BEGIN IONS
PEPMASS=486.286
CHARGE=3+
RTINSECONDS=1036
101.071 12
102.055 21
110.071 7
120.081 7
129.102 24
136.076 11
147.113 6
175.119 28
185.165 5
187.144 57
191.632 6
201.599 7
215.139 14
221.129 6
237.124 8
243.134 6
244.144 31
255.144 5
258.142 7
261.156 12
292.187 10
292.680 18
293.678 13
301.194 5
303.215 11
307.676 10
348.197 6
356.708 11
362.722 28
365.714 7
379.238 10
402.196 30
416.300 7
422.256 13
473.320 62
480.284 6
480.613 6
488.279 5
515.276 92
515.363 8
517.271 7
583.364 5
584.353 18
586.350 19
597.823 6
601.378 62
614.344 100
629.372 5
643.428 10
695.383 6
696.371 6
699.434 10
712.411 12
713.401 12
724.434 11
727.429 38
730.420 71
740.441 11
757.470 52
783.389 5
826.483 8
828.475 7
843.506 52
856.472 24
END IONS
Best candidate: RAC(pam)IVLEQGLKR, probability 0.70
Neutral mass: 1455.836 Da
Identified fragments:
101.071	immonium Q
102.055	immonium E
175.119	y1
201.599	b3++
215.139	internal LE-CO
243.134	internal LE
258.142	b4++
292.680	y5-NH3++
301.194	y5++
303.215	y2
307.676	b5++
356.708	y6-H2O++
365.714	y6++
402.196	b3
416.300	y3
422.256	y7++
473.320	y4
480.284	precursor-H2O+++
480.613	precursor-NH3+++
515.276	b4
584.353	y5-NH3
586.350	a5
601.378	y5
614.344	b5
699.434	a6
712.411	y6-H2O
713.401	y6-NH3
727.429	b6
730.420	y6
826.483	y7-NH3
828.475	a7
843.506	y7
856.472	b7

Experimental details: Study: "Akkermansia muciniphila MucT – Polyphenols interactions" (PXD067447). Derived from Akkermansia muciniphila ATCC BAA-835. The sample: strain: MucT (ATCC BAA-835); material: cells; medium: basal medium; treatment: vehicle control; time: 21 h. Protease for the digest: trypsin. Measured on Orbitrap Exploris 480 (HCD).